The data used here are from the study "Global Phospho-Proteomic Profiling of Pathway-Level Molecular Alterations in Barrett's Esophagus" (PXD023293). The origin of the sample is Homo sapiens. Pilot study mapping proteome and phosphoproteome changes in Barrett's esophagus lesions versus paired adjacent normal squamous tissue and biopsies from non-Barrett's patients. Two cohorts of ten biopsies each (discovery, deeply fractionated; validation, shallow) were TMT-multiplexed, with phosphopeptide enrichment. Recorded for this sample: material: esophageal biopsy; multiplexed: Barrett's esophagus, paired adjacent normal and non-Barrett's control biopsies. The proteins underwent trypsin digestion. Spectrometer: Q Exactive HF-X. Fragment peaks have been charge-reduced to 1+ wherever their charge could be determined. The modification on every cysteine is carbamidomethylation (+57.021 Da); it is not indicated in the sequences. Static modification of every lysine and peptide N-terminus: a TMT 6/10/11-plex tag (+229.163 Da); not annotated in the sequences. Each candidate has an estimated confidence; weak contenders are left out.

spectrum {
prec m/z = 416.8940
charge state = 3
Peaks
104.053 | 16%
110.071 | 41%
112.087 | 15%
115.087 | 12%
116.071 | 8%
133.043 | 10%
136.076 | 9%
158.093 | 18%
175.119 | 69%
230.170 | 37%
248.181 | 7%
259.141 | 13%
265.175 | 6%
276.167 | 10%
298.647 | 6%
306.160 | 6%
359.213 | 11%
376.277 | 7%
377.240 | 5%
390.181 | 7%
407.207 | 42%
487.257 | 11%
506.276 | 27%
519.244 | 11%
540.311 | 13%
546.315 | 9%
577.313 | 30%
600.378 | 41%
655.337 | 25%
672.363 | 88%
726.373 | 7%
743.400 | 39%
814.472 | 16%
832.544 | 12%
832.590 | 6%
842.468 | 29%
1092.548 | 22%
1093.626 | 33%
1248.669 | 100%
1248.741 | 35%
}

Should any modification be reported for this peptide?
No, there is none to report.

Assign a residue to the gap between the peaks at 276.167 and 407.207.
Measured gap 131.040 versus residue mass 131.040: a match to methionine (M).

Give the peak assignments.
[(175.12, "y1"), (276.17, "y2"), (407.21, "y3"), (506.28, "y4"), (577.31, "y5"), (672.36, "b4"), (743.40, "b5"), (842.47, "b6"), (487.26, "b7²⁺"), (158.09, "y1-NH3"), (259.14, "y2-NH3"), (390.18, "y3-NH3"), (540.31, "b3-NH3"), (655.34, "b4-NH3"), (726.37, "b5-NH3"), (814.47, "a6"), (1248.67, "prec"), (104.05, "imm(M)"), (112.09, "imm(R-NH3)"), (230.17, "whole tag")]

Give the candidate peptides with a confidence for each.
1. RGNDAVMTR (confidence 99%)

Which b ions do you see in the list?
b4, b5, b6 and b7.

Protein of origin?
Iron-responsive element-binding protein 2 (IREB2, P48200), residues 788 to 796.

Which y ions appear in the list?
y1, y2, y3, y4 and y5.

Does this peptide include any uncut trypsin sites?
1, on the C-terminal side of R1.